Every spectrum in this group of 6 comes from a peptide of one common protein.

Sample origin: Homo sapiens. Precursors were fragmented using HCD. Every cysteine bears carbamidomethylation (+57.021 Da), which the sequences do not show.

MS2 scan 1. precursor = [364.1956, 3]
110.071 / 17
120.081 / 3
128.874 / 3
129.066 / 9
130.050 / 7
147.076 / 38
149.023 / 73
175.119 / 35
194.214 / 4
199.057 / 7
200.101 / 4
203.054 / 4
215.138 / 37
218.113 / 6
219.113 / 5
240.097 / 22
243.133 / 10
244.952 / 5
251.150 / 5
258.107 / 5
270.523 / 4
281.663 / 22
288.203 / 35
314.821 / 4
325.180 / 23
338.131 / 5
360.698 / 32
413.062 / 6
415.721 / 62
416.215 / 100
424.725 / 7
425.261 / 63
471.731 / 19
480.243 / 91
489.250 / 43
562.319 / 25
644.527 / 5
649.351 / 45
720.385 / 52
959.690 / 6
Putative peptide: IEQASHHLR
Estimated confidence: confident, 99%
Alternatives: n/a
Matched peaks:
110.071  Imm-H
175.119  y1
200.101  int QA
215.138  a2
240.097  int EQ-18
243.133  b2
251.150  int HL
258.107  int EQ
281.663  y4^2+
288.203  y2
325.180  y5^2+
360.698  y6^2+
415.721  y7-18^2+
416.215  y7-17^2+
424.725  y7^2+
425.261  y3
480.243  y8-18^2+
489.250  y8^2+
562.319  y4
649.351  y5
720.385  y6

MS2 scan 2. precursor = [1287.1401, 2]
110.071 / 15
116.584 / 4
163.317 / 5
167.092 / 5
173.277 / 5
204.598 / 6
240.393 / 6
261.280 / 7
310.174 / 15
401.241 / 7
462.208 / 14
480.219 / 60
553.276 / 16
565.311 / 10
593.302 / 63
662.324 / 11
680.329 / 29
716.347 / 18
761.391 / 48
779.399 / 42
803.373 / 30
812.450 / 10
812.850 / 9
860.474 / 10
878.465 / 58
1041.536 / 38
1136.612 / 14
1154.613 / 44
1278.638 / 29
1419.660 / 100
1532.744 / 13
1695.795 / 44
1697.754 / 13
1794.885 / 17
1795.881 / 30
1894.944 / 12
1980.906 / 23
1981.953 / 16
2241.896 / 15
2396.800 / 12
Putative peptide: ENVHLSVVYLPENLYSYGWYK
Estimated confidence: confident, 99%
Alternatives: n/a
Matched peaks:
110.071  Imm-H
310.174  y2
462.208  b4-18
480.219  b4
553.276  y4
565.311  a5
593.302  b5
662.324  b6-18
680.329  b6
716.347  y5
761.391  b7-18
779.399  b7
803.373  y6
860.474  b8-18
878.465  b8
1041.536  b9
1136.612  b10-18
1154.613  b10
1278.638  parent-17^2+
1419.660  y11
1532.744  y12
1695.795  y13
1794.885  y14
1795.881  y14 isotope

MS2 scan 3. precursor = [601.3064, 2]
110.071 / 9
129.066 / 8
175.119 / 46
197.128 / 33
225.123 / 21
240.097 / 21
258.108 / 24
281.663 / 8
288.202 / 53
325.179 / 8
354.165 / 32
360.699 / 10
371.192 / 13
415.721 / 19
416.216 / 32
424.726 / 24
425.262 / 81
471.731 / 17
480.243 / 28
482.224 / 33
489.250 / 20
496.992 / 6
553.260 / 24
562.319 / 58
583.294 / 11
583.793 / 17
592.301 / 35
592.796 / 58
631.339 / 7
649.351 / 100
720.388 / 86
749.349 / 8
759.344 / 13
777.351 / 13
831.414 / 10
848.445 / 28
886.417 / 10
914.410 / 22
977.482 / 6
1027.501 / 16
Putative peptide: (-17.03)-QIEQASHHLR
Estimated confidence: confident, 99%
Alternatives: n/a
Matched peaks:
110.071  Imm-H
175.119  y1
197.128  a2
225.123  b2
240.097  int EQ-18
258.108  int EQ
288.202  y2
325.179  y5^2+
354.165  b3
360.699  y6^2+
371.192  int IEQ
415.721  y7-18^2+
416.216  y7-17^2+
424.726  y7^2+
425.262  y3
480.243  y8-18^2+
482.224  b4
489.250  y8^2+
553.260  b5
562.319  y4
592.301  parent-18^2+
592.796  parent-17^2+
631.339  y5-18
649.351  y5
720.388  y6
759.344  b7-18
777.351  b7
831.414  y7-17
848.445  y7
886.417  a8
914.410  b8
977.482  y8
1027.501  b9

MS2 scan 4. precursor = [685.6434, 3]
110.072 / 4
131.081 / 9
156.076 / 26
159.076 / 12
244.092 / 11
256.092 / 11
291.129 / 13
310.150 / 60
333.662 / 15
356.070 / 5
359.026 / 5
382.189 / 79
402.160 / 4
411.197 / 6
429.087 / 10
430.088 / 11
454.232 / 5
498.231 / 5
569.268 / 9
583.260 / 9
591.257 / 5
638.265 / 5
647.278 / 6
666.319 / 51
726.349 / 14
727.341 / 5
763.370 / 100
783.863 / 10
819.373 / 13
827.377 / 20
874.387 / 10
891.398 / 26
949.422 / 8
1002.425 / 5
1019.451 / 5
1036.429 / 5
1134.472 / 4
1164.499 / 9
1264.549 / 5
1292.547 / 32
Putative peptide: ASDQSDFREQQPPASTPGH
Estimated confidence: confident, 99%
Alternatives: n/a
Matched peaks:
110.072  Imm-H
131.081  a2
156.076  y1
159.076  b2
244.092  int DQ
256.092  b3-18
310.150  y3
333.662  y7^2+
382.189  y8^2+
402.160  b4
411.197  y4
454.232  int PPAST
498.231  y5
569.268  y6
638.265  b11-17^2+
666.319  y7
726.349  y13^2+
763.370  y8
783.863  y14^2+
827.377  y15^2+
1036.429  b9
1264.549  a11
1292.547  b11

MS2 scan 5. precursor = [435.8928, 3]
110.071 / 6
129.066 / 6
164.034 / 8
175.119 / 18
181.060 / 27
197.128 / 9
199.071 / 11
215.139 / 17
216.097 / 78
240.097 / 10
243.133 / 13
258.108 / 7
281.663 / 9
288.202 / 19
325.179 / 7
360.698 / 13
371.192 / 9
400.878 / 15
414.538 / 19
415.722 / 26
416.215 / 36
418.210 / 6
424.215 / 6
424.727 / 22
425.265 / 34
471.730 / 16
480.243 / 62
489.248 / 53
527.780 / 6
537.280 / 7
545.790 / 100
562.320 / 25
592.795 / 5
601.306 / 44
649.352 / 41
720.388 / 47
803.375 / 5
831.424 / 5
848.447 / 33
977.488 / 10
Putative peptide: SQIEQASHHLR
Estimated confidence: confident, 99%
Alternatives: n/a
Matched peaks:
110.071  Imm-H
175.119  y1
199.071  b2-17
215.139  int IE-28
216.097  b2
240.097  int EQ-18
243.133  int IE
258.108  int EQ
281.663  y4^2+
288.202  y2
325.179  y5^2+
360.698  y6^2+
371.192  int QIE
415.722  y7-18^2+
416.215  y7-17^2+
424.727  y7^2+
425.265  y3
480.243  y8-18^2+
489.248  y8^2+
537.280  y9-17^2+
545.790  y9^2+
562.320  y4
601.306  y10-17^2+
649.352  y5
720.388  y6
831.424  y7-17
848.447  y7
977.488  y8

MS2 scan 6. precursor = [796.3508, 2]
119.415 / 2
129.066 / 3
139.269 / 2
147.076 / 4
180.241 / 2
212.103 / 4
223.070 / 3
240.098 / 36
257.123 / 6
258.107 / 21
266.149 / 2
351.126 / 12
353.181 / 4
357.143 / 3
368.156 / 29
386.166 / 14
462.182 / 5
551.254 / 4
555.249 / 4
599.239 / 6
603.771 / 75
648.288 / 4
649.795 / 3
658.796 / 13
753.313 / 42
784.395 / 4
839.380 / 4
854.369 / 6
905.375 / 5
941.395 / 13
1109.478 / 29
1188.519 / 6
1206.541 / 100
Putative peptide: EQQPPASTPGHGPSDS
Estimated confidence: confident, 99%
Alternatives: n/a
Matched peaks:
240.098  b2-18
257.123  int QQ
258.107  b2
266.149  int PPA
353.181  int PPAS
357.143  int GPSD
368.156  b3-18
386.166  b3
462.182  y5
555.249  y12^2+
599.239  y6
603.771  y13^2+
658.796  y14-18^2+
753.313  y8
839.380  b8
854.369  y9
941.395  y10
1109.478  y12
1188.519  y13-18
1206.541  y13

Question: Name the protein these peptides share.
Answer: Cell adhesion molecule CEACAM21 (CEACAM21, Q3KPI0).

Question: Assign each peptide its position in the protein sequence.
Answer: ENVHLSVVYLPENLYSYGWYK (49-69), SQIEQASHHLR (129-139), QIEQASHHLR (130-139), IEQASHHLR (131-139), ASDQSDFREQQPPASTPGH (267-285), EQQPPASTPGHGPSDS (275-290).

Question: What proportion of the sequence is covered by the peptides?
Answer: The peptides include 56 of the 293 residues of the protein (19%).